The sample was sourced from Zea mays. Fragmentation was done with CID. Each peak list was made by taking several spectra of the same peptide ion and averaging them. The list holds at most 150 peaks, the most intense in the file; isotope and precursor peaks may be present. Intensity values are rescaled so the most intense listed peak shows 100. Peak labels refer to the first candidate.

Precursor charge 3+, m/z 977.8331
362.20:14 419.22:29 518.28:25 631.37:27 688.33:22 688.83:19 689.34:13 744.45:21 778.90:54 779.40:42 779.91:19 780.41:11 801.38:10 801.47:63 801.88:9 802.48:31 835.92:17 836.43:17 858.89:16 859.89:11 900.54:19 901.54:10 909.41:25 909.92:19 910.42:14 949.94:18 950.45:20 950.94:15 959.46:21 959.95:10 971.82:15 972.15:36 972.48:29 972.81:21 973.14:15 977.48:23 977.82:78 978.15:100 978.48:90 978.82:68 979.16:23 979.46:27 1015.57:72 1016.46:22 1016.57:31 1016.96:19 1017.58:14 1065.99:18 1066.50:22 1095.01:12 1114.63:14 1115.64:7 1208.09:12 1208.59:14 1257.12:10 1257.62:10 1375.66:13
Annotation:
362.20 y3+
419.22 y4+
518.28 y5+
631.37 y6+
744.45 y7+
801.47 y8+
900.54 y9+
1015.57 y10+
1114.63 y11+
778.90 y15++
835.92 y16++
1375.66 b12+
688.33 b12++
801.38 b14++
858.89 b15++
909.41 b16++
1016.46 b18++
1065.99 b19++
1257.12 b23++
949.94 b17-H2O++
971.82 p-H2O+++
972.15 p-NH3+++
977.82 p+++
688.83 b12++ 13C
689.34 b12++ 13C2
779.40 y15++ 13C
779.91 y15++ 13C2
780.41 y15++ 13C3
801.88 b14++ 13C
802.48 y8+ 13C
836.43 y16++ 13C
901.54 y9+ 13C
909.92 b16++ 13C
910.42 b16++ 13C2
950.45 b17-H2O++ 13C
950.94 b17-H2O++ 13C2
972.48 p-NH3+++ 13C
972.81 p-NH3+++ 13C2
973.14 p-NH3+++ 13C3
978.15 p+++ 13C
978.48 p+++ 13C2
978.82 p+++ 13C3
1016.57 y10+ 13C
1016.96 b18++ 13C
1017.58 y10+ 13C2
1066.50 b19++ 13C
1115.64 y11+ 13C
1257.62 b23++ 13C
Rank 1: TGWVHPNLNLENPEDTVDVGILVGSQK
Estimated probability: 0.99
Alternatives: -
Mods: none
Elemental formula: C129H203N35O43
Calculated mass: 2930.4774 Da
Explained intensity: 89%
Residues the ladder does not order: T1-E11, P13-E14, S25-K27